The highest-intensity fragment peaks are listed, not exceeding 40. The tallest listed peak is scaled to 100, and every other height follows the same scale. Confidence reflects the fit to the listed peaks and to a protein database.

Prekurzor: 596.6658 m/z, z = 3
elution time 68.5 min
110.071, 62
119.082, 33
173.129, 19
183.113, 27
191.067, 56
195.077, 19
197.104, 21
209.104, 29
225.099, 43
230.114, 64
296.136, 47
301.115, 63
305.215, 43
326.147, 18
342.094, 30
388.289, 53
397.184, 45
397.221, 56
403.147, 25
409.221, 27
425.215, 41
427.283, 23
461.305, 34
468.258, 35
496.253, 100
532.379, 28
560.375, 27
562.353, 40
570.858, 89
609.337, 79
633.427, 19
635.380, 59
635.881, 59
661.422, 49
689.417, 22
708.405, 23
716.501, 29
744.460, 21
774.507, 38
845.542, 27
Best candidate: VTSHAIVK(tmtpro)EVTQGD
How sure: near certain
PTMs: a TMTpro tag on K8; Molecular formula: C71[13C]7H131N19[15N]2O26; Monoisotopic mass: 1786.9750 Da; Error: +0.3 ppm; Intensity explained: 81%; Backbone bonds with an ion: 7 of 13; From protein: Neurofilament medium polypeptide (Nefm, P08553); Protein's organism: Mus musculus; Precursor neutral mass: 1786.976 Da
Peak identities:
110.071	immonium H
173.129	a2
183.113	b2-H2O
191.067	y2
197.104	SH-CO internal
209.104	HA internal
225.099	SH internal
230.114	TQ internal
296.136	SHA internal
301.115	y3-H2O
305.215	cleaved tag
326.147	TSH internal
397.184	TSHA internal
397.221	a4
403.147	y4-NH3
409.221	SHAI internal
425.215	b4
468.258	a5
496.253	b5
532.379	VK(tmtpro) internal
562.353	K(tmtpro)E internal
570.858	b8(2+)
609.337	b6
635.380	b9(2+)
635.881	b9(2+) 13C
661.422	VK(tmtpro)E internal
708.405	b7
716.501	AIVK(tmtpro) internal
774.507	IVK(tmtpro)E internal

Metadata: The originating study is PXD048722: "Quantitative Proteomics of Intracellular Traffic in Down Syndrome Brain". Species sampled: Mus musculus. Experimental condition: strain: Ts65Dn x B6C3F1 offspring; material: cerebral cortex synaptic fraction; extract: Triton-insoluble synaptic fraction. Enzyme used for proteolysis: trypsin. Data were collected on Orbitrap Fusion.